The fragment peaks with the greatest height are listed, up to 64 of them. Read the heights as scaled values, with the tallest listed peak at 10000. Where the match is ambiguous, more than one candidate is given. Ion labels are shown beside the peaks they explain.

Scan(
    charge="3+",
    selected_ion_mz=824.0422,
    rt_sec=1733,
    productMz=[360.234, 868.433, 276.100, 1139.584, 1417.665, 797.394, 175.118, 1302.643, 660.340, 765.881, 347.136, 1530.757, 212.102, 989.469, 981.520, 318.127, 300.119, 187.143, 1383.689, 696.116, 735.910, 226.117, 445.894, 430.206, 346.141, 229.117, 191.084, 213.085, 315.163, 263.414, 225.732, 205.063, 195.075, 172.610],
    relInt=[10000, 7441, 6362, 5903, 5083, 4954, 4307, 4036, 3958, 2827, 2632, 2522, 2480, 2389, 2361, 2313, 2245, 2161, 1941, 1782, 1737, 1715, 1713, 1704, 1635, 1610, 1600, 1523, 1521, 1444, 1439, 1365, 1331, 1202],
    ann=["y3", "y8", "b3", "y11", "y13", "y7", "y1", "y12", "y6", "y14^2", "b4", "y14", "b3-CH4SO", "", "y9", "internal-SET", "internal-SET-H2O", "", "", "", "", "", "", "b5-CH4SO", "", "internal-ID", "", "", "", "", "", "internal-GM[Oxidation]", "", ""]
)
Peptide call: AGM[Oxidation]AFESETIDYGTIAHNADGKR (99%)
Modifications: oxidation on M3 | Chemical formula: C104H160N30O38S | Cleavages seen: 12 of 22 | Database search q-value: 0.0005 | Source protein: DUF1573 domain-containing protein (Fjoh_1722, A5FJ62) | Location: 39-61 | Organism: Flavobacterium johnsoniae | Observed mass: 2469.105 Da | Cleavage: one end was not made by the enzyme

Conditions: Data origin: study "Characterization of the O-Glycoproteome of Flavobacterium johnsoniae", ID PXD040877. Derived from Flavobacterium johnsoniae UW101. The sample: strain: UW101; material: soluble fraction; extract: SDS-PAGE gel bands, trypsin digest. Enzyme: trypsin. Instrument used: Orbitrap Fusion Lumos.